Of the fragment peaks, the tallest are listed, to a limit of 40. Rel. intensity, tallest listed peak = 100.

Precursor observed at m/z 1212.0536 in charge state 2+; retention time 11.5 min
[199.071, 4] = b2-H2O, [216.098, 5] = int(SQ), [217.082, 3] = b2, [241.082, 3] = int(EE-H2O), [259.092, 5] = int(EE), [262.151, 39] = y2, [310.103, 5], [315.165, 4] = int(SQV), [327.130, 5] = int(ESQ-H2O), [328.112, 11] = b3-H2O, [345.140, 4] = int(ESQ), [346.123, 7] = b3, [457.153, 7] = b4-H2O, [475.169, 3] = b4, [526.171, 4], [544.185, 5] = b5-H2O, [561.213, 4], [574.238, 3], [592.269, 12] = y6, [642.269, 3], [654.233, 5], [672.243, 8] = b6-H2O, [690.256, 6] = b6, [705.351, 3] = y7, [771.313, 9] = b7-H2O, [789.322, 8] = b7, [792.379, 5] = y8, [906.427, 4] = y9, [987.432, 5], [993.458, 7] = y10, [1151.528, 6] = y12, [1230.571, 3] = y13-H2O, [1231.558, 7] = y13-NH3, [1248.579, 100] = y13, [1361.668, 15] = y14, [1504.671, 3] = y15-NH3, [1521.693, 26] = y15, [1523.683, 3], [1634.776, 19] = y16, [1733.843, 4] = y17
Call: ESEESQVIC(cam)LPGTSNSIGTGDSR, probability 99%
Modified residues: carbamidomethylation on C9 | Molecular formula: C96H159N29O42S | Theoretical neutral mass: 2422.0918 Da | Precursor error: +0.3 ppm | Matched intensity: 92% | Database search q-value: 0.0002 | Observed mass: 2422.093 Da | Order not shown by the fragments: E1-S2, S5-Q6, G12-T13, G18-D21, S22-R23

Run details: Proteolytic enzyme: trypsin. Instrument used: Orbitrap Fusion Lumos.